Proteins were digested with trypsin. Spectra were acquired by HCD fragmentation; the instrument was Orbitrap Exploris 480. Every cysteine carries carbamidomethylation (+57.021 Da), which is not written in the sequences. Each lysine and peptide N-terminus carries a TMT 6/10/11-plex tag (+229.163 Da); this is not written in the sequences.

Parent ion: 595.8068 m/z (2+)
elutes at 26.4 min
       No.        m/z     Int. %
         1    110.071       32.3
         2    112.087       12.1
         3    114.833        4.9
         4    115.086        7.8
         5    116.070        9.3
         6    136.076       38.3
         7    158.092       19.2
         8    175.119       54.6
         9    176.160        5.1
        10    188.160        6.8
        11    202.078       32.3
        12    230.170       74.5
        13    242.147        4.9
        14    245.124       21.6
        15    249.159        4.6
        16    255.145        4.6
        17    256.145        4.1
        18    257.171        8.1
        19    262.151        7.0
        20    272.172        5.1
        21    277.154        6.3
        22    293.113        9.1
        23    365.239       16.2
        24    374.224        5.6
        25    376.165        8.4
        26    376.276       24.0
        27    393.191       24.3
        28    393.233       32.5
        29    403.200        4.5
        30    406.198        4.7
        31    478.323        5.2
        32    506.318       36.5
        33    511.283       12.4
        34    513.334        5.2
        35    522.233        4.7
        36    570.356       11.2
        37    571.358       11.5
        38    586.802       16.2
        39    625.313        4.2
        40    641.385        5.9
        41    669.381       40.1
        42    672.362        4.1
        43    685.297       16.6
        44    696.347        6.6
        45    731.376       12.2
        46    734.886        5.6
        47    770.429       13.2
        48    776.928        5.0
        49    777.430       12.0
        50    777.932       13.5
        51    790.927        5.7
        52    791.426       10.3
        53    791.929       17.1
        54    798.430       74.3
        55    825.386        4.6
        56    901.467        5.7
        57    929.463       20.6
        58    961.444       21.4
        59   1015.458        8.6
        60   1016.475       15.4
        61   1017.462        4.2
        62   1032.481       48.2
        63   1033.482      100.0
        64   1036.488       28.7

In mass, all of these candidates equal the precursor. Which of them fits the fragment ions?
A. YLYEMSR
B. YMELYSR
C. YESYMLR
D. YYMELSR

Result: A, YLYEMSR.

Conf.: almost certain
Interpreted peaks:
112.087	R-NH3 immonium
136.076	Y immonium
158.092	y1-NH3+
175.119	y1+
230.170	tag ion
245.124	y2-NH3+
249.159	internal LY-CO
262.151	y2+
277.154	internal LY
293.113	internal YE
365.239	a1+
376.165	y3-NH3+
393.191	y3+
393.233	b1+
406.198	internal LYE
478.323	a2+
506.318	b2+
522.233	y4+
586.802	prec-H2O++
641.385	a3+
669.381	b3+
685.297	y5+
770.429	a4+
798.430	b4+
901.467	a5+
929.463	b5+